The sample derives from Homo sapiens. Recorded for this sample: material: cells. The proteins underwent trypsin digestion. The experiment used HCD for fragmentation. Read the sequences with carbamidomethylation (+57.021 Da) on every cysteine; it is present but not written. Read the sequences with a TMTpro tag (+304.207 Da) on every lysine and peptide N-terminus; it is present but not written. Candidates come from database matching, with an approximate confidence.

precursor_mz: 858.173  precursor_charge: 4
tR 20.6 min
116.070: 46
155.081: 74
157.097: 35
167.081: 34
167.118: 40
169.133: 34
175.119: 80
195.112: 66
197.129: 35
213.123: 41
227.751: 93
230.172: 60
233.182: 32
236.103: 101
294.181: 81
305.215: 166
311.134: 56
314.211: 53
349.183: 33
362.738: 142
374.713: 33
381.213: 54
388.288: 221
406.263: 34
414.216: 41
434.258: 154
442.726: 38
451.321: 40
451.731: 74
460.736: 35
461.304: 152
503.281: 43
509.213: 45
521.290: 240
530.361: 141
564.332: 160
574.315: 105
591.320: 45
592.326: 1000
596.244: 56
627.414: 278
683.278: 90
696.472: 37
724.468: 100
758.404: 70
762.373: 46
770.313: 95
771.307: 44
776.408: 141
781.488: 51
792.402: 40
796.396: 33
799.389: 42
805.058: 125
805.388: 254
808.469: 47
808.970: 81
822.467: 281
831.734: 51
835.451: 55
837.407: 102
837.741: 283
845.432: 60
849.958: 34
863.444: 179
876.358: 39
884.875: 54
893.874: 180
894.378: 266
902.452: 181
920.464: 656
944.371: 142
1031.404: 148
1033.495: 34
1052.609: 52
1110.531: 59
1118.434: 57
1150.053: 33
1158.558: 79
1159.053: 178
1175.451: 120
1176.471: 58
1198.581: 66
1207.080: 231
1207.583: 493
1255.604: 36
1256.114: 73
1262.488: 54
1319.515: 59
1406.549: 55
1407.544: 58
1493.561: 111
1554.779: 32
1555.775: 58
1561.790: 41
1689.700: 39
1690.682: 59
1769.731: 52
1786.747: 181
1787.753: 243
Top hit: ESAPSSGPPPKPPVSSGSGSSSSSSSCSSR
Confidence: 99%
PTMs: only the fixed ones | Formula: C127[13C]14H231N37[15N]4O55S | Theoretical neutral mass: 3428.6611 Da | Explained intensity: 79% | Bonds covered: 24 of 29 | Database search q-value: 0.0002 | Protein match: Splicing factor, arginine/serine-rich 19 (SCAF1, Q9H7N4) | Order not shown by the fragments: P4-S5, P10-K11, P13-V14
Matched peaks: 175.119 (y1), 349.183 (y3), 509.213 (y4), 596.244 (y5), 683.278 (y6), 770.313 (y7), 944.371 (y9), 1031.404 (y10), 1118.434 (y11), 1175.451 (y12), 1262.488 (y13), 1319.515 (y14), 1406.549 (y15), 1493.561 (y16), 1689.700 (y18), 1786.747 (y19), 893.874 (y19++), 1158.558 (y21++), 1207.080 (y22++), 805.058 (y22+++), 1255.604 (y23++), 837.407 (y23+++), 434.258 (b1), 521.290 (b2), 592.326 (b3), 776.408 (b5), 863.444 (b6), 920.464 (b7), 822.467 (b11++), 1769.731 (y19-NH3), 884.875 (y19-H2O++), 1150.053 (y21-NH3++), 1198.581 (y22-NH3++), 503.281 (b2-H2O), 574.315 (b3-H2O), 758.404 (b5-H2O), 845.432 (b6-H2O), 902.452 (b7-H2O), 406.263 (a1), 564.332 (a3), 835.451 (a6), 155.081 (internal GP), 167.118 (internal PP-CO), 169.133 (internal PV-CO), 195.112 (internal PP), 197.129 (internal PV), 294.181 (internal PPV), 381.213 (internal PPVS), 530.361 (internal PK), 627.414 (internal PPK), 724.468 (internal PPPK), 305.215 (cleaved tag), 805.388 (y22+++ M+1), 837.741 (y23+++ M+1), 894.378 (y19++ M+1), 1159.053 (y21++ M+1), 1207.583 (y22++ M+1), 1256.114 (y23++ M+1), 1407.544 (y15 M+1), 1787.753 (y19 M+1)